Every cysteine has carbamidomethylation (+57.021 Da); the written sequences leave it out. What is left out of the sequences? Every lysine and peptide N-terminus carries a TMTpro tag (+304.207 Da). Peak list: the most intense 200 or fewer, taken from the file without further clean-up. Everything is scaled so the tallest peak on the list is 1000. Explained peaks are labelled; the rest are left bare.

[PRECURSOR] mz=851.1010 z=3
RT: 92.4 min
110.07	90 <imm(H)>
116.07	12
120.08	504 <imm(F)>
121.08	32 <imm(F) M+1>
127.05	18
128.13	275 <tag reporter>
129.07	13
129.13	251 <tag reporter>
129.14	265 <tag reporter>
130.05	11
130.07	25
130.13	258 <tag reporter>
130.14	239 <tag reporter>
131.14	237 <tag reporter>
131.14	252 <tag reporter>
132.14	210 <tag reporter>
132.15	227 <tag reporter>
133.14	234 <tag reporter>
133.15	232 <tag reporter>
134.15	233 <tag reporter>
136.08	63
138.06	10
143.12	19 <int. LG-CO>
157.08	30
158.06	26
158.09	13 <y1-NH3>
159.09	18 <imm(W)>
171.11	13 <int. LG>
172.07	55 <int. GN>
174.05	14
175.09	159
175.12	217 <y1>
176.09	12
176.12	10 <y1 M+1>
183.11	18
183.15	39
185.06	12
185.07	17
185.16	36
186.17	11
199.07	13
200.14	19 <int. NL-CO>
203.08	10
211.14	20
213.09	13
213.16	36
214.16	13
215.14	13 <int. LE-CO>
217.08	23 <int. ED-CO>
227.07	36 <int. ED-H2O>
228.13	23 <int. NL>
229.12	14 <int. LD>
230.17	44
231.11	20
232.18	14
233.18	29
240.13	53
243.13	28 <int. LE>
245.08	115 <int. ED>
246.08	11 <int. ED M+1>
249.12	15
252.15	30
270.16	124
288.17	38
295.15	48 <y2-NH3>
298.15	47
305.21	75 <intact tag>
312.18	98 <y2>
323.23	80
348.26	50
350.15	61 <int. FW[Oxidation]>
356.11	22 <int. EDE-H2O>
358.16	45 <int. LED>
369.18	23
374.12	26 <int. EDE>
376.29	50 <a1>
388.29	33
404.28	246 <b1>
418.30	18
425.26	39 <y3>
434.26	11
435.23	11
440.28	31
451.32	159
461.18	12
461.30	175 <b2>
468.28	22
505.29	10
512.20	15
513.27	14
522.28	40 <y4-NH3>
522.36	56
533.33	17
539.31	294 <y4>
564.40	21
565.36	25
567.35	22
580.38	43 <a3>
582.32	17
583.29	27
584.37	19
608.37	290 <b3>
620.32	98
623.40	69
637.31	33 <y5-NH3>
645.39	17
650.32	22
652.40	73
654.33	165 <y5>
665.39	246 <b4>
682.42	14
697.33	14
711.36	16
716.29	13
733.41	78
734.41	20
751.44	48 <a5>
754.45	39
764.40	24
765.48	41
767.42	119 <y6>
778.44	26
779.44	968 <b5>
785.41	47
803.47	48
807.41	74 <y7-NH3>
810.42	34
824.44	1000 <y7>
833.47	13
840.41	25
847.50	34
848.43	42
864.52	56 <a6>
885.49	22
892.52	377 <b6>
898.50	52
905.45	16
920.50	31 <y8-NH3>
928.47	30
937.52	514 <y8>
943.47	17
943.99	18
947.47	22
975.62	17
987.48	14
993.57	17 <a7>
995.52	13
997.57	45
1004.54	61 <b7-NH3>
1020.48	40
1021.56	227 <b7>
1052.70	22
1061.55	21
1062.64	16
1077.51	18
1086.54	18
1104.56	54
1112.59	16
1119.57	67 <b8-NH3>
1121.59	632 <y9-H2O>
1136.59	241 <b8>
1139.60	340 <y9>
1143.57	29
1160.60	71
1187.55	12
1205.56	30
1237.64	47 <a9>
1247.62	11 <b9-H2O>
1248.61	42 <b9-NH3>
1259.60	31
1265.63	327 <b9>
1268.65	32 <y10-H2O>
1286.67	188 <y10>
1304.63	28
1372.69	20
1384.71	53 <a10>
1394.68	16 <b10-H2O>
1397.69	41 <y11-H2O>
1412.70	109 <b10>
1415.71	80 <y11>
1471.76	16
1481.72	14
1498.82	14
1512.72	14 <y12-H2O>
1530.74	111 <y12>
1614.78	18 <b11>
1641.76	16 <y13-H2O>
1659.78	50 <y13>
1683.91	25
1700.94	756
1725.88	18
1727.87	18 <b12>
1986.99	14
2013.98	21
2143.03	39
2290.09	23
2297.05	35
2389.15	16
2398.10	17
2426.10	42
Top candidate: VGFGNLEDEFW[Oxidation]LGLDNIHR (high)
Modifications: oxidation on W11
Formula: C110[13C]7H172N28[15N]2O34
Theoretical neutral mass: 2550.2828 Da
Precursor error: -0.6 ppm
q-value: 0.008
Source protein: Tenascin-R (Tnr, F1LQ63)
Location: 1199-1217
Protein's organism: Rattus norvegicus
Precursor neutral mass: 2550.281 Da
Residues the ladder does not order: none

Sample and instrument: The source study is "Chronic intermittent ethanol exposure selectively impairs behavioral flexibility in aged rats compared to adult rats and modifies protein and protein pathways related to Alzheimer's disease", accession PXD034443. The sample under study is from Rattus norvegicus. Sample details: material: hippocampus; time: aged (70 weeks old at start); tmt mix: ethanol gavage and water gavage rats; fraction: 2. Digestion was done with trypsin. Measured on Q Exactive HF.